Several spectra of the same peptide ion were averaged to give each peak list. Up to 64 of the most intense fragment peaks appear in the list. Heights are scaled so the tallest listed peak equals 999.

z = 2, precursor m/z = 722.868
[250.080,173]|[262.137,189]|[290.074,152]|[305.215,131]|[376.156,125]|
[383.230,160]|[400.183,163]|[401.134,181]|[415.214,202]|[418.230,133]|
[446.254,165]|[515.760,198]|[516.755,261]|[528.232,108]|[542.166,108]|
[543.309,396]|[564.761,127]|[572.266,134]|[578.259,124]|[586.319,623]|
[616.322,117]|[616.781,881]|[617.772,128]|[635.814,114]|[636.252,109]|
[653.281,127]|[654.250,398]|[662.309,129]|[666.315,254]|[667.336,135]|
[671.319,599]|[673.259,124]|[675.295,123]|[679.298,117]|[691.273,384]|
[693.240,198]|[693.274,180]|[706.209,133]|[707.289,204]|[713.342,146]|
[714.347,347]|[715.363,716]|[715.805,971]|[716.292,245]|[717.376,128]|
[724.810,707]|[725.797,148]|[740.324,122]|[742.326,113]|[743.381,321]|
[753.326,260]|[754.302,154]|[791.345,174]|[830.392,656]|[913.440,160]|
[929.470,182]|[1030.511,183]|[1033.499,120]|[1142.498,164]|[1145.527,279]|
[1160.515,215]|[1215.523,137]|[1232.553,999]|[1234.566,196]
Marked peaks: b4+ (415.214), y9++ (515.760), y10-NH3++ (564.761), y5+ (586.319), y11++ (616.781), b12++ (635.814), y12++ (666.315), precursor-NH3++ (714.347), y6+ (715.363), y7+ (830.392), y8+ (929.470), y9+ (1030.511), b11+ (1142.498), y10+ (1145.527), y11-NH3+ (1215.523), y11+ (1232.553)
Top hit: LVSDTVDEGPEKR
Match confidence: very strong
Formula: C60H101N17O24
Share of listed intensity explained: 38%

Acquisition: The sample under study is from Zea mays. Precursor fragmentation: CID.